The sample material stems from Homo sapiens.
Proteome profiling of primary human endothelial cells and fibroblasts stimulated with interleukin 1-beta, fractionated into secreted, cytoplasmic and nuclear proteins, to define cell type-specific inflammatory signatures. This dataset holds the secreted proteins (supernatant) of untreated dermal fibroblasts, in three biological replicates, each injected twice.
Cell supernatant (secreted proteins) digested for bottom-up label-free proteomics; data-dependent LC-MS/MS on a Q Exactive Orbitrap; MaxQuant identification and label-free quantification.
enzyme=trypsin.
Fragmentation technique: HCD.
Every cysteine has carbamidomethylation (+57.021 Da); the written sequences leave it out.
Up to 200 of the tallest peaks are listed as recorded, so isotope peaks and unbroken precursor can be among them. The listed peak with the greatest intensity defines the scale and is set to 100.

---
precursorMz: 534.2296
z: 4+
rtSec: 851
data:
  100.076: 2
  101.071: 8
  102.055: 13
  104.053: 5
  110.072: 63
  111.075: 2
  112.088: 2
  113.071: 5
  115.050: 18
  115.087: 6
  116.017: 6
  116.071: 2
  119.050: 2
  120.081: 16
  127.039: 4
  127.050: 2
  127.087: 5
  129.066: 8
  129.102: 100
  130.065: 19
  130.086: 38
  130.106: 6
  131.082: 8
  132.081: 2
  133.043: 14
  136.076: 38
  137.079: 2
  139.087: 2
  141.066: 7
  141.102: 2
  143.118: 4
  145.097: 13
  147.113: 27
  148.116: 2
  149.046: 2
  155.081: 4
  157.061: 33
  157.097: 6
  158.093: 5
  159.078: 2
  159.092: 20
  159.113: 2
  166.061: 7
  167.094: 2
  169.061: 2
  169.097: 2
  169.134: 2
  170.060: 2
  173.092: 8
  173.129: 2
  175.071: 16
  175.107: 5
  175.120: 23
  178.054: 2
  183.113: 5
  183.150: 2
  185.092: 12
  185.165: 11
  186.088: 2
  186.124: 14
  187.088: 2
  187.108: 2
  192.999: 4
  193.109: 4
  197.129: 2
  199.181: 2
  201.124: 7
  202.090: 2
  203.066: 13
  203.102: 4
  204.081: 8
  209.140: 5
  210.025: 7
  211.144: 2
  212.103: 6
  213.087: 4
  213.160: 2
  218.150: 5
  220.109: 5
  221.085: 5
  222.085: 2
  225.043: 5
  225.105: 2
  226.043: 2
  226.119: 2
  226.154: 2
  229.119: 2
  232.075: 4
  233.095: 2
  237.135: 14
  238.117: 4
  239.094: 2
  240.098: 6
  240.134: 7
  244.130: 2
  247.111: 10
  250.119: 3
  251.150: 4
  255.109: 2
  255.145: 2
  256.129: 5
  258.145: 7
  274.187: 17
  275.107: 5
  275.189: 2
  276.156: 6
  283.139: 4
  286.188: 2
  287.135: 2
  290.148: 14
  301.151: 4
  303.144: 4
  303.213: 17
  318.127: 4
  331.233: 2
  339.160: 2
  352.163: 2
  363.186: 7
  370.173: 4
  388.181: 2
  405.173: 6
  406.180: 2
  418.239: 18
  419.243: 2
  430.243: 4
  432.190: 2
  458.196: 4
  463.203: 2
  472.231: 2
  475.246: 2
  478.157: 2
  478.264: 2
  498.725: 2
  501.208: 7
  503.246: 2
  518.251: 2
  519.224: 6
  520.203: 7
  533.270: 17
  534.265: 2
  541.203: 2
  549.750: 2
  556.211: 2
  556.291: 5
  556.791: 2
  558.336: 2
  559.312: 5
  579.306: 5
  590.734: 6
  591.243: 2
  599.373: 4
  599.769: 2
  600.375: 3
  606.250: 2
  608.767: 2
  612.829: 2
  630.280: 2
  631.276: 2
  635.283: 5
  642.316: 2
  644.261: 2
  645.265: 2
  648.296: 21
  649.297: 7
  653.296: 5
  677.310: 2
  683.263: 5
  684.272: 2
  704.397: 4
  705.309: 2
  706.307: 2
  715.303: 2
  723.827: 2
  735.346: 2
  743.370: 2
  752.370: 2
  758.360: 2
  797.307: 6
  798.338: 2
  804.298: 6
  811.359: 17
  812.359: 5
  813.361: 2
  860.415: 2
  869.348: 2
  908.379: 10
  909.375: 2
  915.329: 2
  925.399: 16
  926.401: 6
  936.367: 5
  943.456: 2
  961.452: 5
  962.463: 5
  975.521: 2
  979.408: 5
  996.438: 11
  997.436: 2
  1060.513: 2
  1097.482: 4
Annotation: 147.113 y1, 303.213 y2, 418.239 y3, 648.296 y5, 811.359 y6, 925.399 y7, 463.203 y7 2+, 996.438 y8, 498.725 y8 2+, 1097.482 y9, 599.769 y10 2+, 635.283 y11 2+, 715.303 y12 2+, 203.066 b2, 388.181 b4, 519.224 b5, 705.309 b6, 936.367 b8, 129.102 y1-H2O, 130.086 y1-NH3, 286.188 y2-NH3, 630.280 y5-H2O, 908.379 y7-NH3, 979.408 y8-NH3, 706.307 y12-H2O 2+, 370.173 b4-H2O, 501.208 b5-H2O, 175.071 a2, 677.310 a6, 287.135 int TAN, 301.151 int DGK, 432.190 int DGKM, 478.157 int MWC, 503.246 int GKMW, 606.250 int KMWC, 104.053 imm M, 112.088 imm R-NH3, 133.043 imm C(cam), 136.076 imm Y, 159.092 imm W, 130.106 y1-H2O isotope, 137.079 imm Y isotope, 148.116 y1 isotope, 419.243 y3 isotope, 649.297 y5 isotope, 812.359 y6 isotope, 813.361 y6 2nd isotope, 909.375 y7-NH3 isotope, 926.401 y7 isotope, 997.436 y8 isotope
Proposed sequence: SDGKMWCATTANYDDDRK (confidence 99%)
Calculated mass: 2132.8892 Da
Precursor error: +0.1 ppm
Cleavages seen: 14 of 17
Protein match: 72 kDa type IV collagenase (MMP2, P08253)
Location: 369-386
Organism: Homo sapiens
Measured neutral mass: 2132.889 Da
Stretches of unproven order: S1-D2, G3-K4